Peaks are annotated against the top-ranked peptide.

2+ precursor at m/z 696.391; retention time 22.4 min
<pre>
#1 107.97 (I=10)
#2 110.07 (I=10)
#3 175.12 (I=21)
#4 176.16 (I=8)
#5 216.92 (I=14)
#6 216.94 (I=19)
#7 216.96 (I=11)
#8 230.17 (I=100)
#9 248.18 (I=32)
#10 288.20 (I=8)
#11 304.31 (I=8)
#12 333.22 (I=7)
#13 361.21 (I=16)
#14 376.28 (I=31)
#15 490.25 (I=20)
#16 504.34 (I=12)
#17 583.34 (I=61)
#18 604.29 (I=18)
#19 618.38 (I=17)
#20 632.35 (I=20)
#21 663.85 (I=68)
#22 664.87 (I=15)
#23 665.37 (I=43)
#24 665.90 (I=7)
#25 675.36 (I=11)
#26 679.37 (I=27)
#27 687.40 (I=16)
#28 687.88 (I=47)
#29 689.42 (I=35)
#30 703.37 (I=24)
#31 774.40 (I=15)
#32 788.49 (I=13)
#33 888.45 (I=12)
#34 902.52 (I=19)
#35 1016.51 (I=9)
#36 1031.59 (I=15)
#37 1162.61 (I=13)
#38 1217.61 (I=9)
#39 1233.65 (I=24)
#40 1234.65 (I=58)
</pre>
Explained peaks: {"y1": 376.28, "y2": 504.34, "y3": 618.38, "y4": 689.42, "y5": 788.49, "y6": 902.52, "b1": 361.21, "b2": 490.25, "b3": 604.29, "b4": 703.37, "b5": 774.40, "b6": 888.45, "b7": 1016.51, "a1": 333.22, "parent-H2O++": 687.40, "parent-NH3++": 687.88, "cleaved tag": 230.17}
Proposed peptides:
* (+229.16)-MENVANQK(+229.16): near certain, 99%
Molecular formula: C53[13C]8H104N14[15N]2O18S
Matched intensity: 45%
Cleavages seen: 7 of 7
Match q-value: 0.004
Peptide ends: one end was not made by the enzyme

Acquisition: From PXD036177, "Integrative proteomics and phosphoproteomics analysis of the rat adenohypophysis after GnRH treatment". The sample was sourced from Rattus norvegicus. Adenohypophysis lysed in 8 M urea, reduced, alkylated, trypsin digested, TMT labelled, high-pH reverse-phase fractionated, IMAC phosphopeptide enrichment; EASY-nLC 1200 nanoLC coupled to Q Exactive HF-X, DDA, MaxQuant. The sample: material: adenohypophysis; multiplexed conditions: negative control and GnRH (gonadorelin) treated. Enzymatic digestion was performed using trypsin. Ion dissociation was performed by HCD.